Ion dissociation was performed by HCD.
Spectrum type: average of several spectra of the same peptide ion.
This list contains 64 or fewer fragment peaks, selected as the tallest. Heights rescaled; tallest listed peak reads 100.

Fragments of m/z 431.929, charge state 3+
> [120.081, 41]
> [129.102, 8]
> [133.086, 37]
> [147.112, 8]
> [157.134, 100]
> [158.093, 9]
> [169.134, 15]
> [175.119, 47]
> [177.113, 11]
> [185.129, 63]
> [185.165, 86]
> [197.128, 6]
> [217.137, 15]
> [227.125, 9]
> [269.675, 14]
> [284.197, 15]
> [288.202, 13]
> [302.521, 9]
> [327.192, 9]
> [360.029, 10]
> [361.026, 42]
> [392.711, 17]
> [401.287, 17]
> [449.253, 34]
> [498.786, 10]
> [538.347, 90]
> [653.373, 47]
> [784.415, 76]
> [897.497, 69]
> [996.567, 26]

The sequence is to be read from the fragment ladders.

Precursor record: m/z 431.929 | charge 3+ | neutral mass 1292.765 Da.

y series, reading in from the C-terminus, initial value water plus a proton (19.018):
y1 175.119: +156.101 = R
y2 288.202: +113.083 = L/I
y3 401.287: +113.085 = L/I
y4 538.347: +137.060 = H
y5 653.373: +115.026 = D
y6 784.415: +131.042 = M
y7 897.497: +113.082 = L/I
y8 996.567: +99.070 = V
Last y ion to whole peptide (MH+): 297.21 = residues not identified by this step

The steps fix [297.21]VLMDHLLR, where a mass stands for residues that they leave open. I and L are not distinguished.

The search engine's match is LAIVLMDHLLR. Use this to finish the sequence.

- LAI: calculated 297.205, observed 297.21
Peptide mass: 1292.764 Da (calculated).

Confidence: high
Annotation: 157.134: a2, 158.093: y1-NH3, 175.119: y1, 185.129: b2, 269.675: y4++, 284.197: int AIV, 288.202: y2, 327.192: y5++, 392.711: y6++, 401.287: y3, 449.253: y7++, 498.786: y8++, 538.347: y4, 653.373: y5, 784.415: y6, 897.497: y7, 996.567: y8